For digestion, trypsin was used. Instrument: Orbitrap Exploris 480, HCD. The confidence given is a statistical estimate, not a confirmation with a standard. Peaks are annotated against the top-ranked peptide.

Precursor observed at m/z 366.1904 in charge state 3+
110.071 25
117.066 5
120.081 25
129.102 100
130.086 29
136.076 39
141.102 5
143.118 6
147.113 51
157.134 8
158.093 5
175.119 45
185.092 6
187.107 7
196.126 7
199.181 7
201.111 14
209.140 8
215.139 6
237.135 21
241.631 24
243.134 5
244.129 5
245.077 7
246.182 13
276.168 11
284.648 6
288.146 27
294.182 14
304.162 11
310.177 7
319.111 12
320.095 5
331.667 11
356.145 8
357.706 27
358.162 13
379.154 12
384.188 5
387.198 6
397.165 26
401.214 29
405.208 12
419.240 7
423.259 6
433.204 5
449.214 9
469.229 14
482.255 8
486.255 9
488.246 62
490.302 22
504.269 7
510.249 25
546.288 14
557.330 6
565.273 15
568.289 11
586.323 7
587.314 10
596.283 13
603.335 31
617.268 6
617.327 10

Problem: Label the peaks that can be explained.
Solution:
Imm-H 110.071
y1-NH3 158.093
y1 175.119
y3++ 201.111
a2 209.140
b2 237.135
y2 304.162
b3-H2O 379.154
y3-NH3 384.188
b3 397.165
y3 401.214
a4 482.255
y4 488.246
b4 510.249
y5 587.314

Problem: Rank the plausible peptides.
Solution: HVC[Carbamidomethyl]IVSPER (near certain)

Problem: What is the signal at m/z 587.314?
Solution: Peak at m/z 587.314, assigned y5: the last 5 residues (VSPER), charge 1+.

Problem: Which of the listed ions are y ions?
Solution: y1, y2, y3, y4 and y5.

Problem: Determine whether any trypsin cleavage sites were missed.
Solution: No.